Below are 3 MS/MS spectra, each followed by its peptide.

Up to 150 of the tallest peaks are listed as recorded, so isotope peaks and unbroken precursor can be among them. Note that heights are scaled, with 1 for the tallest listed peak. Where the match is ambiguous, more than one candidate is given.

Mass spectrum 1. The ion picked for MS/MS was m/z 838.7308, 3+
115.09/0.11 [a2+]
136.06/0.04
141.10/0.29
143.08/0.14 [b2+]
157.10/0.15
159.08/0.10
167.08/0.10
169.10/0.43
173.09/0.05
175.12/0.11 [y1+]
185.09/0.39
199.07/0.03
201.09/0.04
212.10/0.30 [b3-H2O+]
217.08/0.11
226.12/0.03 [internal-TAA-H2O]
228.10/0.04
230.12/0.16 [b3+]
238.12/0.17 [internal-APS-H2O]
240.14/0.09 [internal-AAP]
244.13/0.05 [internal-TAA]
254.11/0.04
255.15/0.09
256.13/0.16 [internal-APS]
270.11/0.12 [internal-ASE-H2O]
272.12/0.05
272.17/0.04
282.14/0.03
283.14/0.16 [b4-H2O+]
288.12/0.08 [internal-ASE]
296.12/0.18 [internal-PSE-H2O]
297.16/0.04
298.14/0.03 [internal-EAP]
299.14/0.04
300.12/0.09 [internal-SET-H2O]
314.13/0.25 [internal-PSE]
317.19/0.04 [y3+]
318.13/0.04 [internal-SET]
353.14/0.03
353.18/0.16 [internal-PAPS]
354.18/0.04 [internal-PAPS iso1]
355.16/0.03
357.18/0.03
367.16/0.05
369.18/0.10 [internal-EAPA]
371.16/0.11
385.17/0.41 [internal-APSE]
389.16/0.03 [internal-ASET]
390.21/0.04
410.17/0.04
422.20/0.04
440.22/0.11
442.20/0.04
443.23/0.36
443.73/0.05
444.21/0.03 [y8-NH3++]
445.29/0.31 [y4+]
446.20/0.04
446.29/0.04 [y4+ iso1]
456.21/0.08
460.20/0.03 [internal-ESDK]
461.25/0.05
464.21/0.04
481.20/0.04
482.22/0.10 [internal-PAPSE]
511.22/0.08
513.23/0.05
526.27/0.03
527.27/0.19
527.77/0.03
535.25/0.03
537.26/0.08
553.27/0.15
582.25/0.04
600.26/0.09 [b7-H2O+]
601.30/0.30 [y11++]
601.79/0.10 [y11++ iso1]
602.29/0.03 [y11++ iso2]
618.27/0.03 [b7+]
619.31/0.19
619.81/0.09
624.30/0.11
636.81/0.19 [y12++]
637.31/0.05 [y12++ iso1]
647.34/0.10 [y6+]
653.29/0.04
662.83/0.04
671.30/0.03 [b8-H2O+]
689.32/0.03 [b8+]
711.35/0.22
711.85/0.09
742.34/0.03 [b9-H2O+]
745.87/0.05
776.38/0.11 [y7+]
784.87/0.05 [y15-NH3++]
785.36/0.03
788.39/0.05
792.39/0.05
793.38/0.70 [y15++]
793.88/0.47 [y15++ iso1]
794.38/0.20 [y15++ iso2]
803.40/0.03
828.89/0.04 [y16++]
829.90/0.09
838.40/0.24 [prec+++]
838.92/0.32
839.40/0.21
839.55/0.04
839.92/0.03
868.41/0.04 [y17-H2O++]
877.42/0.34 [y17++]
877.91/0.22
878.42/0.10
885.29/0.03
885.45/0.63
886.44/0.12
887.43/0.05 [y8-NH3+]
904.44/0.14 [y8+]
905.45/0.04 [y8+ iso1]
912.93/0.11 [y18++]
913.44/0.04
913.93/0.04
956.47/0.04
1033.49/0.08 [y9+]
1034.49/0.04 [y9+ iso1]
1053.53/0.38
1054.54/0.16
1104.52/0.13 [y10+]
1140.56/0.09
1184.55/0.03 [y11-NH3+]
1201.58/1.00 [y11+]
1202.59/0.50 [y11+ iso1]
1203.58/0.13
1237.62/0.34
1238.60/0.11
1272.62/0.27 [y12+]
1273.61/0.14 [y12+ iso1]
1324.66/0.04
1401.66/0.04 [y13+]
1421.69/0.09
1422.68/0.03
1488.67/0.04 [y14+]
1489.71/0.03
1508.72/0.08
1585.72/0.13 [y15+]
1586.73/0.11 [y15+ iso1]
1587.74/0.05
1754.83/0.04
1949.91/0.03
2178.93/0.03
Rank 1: AASASETAAPAPSEAPAEQESDKAAR as its M+1 isotope, probability 0.99
Share of listed intensity explained: 53% | Cleavages seen: 19 of 25 | Observed mass: 2513.171 Da (M+1 peak)

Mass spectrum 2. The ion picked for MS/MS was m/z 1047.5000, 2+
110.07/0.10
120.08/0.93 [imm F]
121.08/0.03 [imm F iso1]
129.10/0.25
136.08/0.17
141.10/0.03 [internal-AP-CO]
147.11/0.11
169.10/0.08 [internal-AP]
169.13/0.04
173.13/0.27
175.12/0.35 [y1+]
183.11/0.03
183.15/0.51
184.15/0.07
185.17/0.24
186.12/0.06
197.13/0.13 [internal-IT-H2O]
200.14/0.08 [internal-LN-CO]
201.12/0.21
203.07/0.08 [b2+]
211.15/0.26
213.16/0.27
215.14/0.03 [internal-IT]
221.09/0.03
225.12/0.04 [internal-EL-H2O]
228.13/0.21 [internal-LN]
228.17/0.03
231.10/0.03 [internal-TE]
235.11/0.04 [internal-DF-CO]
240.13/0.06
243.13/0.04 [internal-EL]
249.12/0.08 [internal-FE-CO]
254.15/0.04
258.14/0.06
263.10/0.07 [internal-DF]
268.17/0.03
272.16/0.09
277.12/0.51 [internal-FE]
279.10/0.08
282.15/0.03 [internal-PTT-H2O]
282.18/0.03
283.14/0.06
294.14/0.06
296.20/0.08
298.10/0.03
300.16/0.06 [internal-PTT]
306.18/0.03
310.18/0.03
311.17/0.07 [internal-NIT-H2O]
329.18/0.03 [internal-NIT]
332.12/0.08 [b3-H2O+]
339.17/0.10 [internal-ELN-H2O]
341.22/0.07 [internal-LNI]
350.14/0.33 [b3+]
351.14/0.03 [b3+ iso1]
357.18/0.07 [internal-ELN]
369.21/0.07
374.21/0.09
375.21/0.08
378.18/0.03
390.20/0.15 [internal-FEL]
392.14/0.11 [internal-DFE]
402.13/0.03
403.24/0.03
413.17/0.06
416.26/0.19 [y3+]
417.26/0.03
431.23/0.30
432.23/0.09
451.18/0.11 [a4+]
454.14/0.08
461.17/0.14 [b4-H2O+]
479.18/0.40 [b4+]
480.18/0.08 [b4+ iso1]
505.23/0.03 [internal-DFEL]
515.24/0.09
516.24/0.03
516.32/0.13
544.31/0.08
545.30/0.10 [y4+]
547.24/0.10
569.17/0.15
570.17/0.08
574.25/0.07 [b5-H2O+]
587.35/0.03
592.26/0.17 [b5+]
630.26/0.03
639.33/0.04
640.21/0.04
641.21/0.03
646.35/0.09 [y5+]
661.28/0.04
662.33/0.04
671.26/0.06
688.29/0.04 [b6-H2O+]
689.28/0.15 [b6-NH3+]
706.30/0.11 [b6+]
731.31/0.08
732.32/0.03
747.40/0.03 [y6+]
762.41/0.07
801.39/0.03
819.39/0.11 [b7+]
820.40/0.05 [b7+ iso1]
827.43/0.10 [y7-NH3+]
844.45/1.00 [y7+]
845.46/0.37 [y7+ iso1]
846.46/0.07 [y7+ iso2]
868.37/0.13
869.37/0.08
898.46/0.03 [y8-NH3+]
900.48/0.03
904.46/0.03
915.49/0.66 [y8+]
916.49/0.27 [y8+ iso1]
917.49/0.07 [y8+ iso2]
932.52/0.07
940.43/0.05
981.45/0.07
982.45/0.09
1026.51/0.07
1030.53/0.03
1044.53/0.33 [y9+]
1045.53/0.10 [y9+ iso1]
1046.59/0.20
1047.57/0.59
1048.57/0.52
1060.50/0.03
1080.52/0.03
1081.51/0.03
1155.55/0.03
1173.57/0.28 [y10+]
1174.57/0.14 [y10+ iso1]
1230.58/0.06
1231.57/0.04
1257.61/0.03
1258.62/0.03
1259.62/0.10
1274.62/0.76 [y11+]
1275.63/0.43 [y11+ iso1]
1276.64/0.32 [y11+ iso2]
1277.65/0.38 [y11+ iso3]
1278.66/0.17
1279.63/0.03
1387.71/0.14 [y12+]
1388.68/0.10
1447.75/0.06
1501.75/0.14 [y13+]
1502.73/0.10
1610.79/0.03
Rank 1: SDFELNITEEAPTTEQLR as its M+1 isotope, probability 0.99
Share of listed intensity explained: 58% | Cleavages seen: 15 of 17 | Observed mass: 2092.985 Da (M+1 peak)

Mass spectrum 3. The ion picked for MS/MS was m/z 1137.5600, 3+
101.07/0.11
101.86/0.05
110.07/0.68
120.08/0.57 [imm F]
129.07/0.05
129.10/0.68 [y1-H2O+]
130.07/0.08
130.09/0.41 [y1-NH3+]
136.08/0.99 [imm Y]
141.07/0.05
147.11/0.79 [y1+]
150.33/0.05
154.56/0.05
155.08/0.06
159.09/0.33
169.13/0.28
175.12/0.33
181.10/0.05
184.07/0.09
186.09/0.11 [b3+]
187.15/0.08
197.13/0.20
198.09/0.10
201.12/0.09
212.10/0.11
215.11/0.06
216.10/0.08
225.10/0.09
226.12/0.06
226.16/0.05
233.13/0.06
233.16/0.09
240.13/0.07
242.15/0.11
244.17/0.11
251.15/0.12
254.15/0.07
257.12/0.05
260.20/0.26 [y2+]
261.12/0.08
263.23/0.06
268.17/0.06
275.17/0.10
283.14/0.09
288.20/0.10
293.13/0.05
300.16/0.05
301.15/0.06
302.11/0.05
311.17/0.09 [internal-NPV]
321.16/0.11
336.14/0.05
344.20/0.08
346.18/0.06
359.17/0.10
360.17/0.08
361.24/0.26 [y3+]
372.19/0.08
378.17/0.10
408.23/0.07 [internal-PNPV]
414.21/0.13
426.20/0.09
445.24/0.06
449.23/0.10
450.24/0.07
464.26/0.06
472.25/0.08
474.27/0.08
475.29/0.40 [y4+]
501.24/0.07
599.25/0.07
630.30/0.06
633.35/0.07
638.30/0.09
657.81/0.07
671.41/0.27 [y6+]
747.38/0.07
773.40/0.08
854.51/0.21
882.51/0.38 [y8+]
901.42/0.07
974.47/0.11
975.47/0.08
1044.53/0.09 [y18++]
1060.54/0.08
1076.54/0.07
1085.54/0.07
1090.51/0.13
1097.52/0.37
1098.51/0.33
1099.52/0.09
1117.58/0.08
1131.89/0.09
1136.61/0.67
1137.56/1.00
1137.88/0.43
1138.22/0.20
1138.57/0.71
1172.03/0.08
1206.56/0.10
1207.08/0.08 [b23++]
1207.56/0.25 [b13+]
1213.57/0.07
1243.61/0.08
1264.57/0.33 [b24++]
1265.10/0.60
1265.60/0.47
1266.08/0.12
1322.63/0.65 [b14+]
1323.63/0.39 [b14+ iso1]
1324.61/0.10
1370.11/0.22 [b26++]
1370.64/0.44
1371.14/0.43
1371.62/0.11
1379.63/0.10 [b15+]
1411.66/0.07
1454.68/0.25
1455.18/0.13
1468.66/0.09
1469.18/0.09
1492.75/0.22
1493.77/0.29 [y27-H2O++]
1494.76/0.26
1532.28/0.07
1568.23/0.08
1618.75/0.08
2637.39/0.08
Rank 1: GGAYGGGSYARPLDGIFGFYSYRDPNPVNTLK as its M+1 isotope, probability 0.90
Share of listed intensity explained: 33% | Cleavages seen: 11 of 31 | Observed mass: 3409.658 Da (M+1 peak)

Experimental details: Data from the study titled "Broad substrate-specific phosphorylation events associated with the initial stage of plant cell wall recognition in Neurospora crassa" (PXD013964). Sample: Neurospora crassa. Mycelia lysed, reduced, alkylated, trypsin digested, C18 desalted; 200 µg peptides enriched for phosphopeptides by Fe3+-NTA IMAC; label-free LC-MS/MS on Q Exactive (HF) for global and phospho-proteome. Recorded for this sample: strain: FGSC 2489; genotype: wild type; medium: Vogel's salts, pre-grown on 2% sucrose; treatment: cellobiose; dose: 0.5%; time: 2 minute. Proteolytic enzyme: trypsin.